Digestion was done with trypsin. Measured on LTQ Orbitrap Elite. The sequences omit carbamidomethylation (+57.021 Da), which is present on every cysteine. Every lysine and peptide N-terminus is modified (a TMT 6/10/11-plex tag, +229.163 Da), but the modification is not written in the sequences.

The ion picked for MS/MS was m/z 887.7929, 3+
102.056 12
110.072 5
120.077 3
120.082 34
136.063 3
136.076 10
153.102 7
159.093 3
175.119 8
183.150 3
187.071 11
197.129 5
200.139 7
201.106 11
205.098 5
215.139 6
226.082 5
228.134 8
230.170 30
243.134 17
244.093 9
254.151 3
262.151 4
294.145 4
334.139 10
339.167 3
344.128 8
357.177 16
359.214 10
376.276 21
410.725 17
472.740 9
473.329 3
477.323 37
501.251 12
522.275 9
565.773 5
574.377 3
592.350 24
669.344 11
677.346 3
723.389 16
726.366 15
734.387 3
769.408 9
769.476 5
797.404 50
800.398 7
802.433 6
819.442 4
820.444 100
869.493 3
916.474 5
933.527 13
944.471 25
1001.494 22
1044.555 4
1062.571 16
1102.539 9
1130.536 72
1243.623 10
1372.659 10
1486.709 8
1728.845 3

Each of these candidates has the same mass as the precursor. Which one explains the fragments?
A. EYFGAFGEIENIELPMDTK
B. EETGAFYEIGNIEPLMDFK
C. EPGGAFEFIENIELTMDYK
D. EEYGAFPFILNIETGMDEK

EYFGAFGEIENIELPMDTK, choice A.

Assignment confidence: very high
Identified fragments: 102.056 [Imm-E], 120.082 [Imm-F], 136.076 [Imm-Y], 187.071 [int GE], 200.139 [int NI-CO], 205.098 [int FG], 215.139 [int EI-CO], 226.082 [int EN-H2O], 228.134 [int NI], 230.170 [intact tag], 243.134 [int EI], 244.093 [int EN], 334.139 [int FGE], 339.167 [int IEN-H2O], 344.128 [int PMD], 357.177 [int IEN], 359.214 [b1+], 376.276 [y1+], 410.725 [y5++], 477.323 [y2+], 522.275 [b2+], 592.350 [y3+], 669.344 [b3+], 723.389 [y4+], 726.366 [b4+], 769.408 [a5+], 797.404 [b5+], 802.433 [y5-H2O+], 820.444 [y5+], 916.474 [a6+], 933.527 [y6+], 944.471 [b6+], 1001.494 [b7+], 1044.555 [y7-H2O+], 1062.571 [y7+], 1102.539 [a8+], 1130.536 [b8+], 1243.623 [b9+], 1372.659 [b10+], 1486.709 [b11+], 1728.845 [b13+]